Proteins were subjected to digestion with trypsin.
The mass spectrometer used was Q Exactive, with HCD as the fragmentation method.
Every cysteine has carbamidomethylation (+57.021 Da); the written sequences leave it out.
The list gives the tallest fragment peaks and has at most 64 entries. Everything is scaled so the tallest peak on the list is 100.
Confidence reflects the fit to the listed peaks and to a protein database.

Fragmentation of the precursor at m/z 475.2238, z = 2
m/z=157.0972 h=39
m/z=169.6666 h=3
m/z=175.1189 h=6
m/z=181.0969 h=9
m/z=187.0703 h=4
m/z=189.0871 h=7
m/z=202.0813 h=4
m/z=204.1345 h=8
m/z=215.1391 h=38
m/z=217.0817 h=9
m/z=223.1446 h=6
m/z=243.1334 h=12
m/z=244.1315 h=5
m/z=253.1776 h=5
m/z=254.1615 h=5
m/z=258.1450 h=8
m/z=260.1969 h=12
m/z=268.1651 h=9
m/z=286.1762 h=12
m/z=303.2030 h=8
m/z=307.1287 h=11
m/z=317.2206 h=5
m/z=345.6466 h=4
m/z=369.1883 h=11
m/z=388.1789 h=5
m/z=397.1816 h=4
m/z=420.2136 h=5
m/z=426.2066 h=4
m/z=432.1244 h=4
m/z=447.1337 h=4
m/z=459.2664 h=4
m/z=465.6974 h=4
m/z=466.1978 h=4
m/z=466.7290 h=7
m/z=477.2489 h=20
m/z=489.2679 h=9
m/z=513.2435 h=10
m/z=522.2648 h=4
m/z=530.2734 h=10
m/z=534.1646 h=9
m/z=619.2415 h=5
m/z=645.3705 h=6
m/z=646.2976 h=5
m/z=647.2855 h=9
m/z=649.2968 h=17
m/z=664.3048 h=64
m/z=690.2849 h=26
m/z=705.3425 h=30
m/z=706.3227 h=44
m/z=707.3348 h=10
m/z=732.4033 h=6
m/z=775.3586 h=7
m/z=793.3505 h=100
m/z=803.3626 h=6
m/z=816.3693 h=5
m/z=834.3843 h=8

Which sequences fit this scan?
* GVSGGDCGIK (0.99)

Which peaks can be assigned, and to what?
260.1969: y2+; 317.2206: y3+; 477.2489: y4+; 649.2968: y6+; 706.3227: y7+; 793.3505: y8+; 397.1816: y8++; 157.0972: b2+; 244.1315: b3+; 202.0813: int. SGG

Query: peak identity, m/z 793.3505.
m/z 793.3505 is due to y8+, that is, the last 8 residues (SGGDCGIK), charge 1+.